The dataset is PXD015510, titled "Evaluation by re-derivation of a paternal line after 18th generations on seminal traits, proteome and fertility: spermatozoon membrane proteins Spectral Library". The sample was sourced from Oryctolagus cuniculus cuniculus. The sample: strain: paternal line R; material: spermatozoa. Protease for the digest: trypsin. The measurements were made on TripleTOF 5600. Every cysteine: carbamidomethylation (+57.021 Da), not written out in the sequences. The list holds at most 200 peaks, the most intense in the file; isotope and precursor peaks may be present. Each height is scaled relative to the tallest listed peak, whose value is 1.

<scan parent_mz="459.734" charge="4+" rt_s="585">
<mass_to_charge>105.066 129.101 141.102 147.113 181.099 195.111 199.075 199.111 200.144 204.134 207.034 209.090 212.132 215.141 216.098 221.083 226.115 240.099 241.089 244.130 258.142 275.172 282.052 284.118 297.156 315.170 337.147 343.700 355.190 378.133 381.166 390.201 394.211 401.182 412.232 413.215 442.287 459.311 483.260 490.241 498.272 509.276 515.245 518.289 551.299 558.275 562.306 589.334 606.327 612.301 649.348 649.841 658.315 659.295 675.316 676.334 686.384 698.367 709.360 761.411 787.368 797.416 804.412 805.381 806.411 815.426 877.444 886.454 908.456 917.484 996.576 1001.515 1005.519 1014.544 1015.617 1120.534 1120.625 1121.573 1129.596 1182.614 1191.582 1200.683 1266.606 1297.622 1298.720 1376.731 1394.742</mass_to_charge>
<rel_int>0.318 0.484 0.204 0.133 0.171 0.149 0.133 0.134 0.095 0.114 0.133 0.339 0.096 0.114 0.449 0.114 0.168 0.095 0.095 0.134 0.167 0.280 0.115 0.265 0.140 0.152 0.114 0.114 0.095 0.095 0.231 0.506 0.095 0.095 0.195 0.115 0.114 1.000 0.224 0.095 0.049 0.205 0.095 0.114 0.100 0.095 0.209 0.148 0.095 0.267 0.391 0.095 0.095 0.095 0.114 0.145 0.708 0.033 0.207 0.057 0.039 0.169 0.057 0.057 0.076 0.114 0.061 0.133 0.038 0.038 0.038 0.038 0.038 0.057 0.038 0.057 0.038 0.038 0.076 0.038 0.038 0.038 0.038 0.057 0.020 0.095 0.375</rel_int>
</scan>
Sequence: SQEPPPADKAEPAKDAGK, probability 99%
Mods: none; Molecular formula: C78H126N22O29; Matched intensity: 43%; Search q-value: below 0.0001; From protein: MARVEL domain-containing protein (G1TGT3); Protein positions: 315-332; Neutral mass: 1834.907 Da; Order not fixed by the main ion series: S1-Q2, E3-P4, P6-A7
Peak identities: 147.11 = y1 | 204.13 = y2 | 275.17 = y3 | 390.20 = y4 | 518.29 = y5 | 589.33 = y6 | 686.38 = y7 | 343.70 = y7^2 | 815.43 = y8 | 886.45 = y9 | 1014.54 = y10 | 1129.60 = y11 | 649.35 = y13^2 | 1394.74 = y14 | 216.10 = b2 | 129.10 = y1-H2O | 258.14 = y3-NH3 | 797.42 = y8-H2O | 1182.61 = y12-H2O | 1376.73 = y14-H2O | 199.08 = b2-NH3 | 483.26 = internal-PADKA | 509.28 = internal-PPADK | 606.33 = internal-PPPADK | 612.30 = internal-PADKAE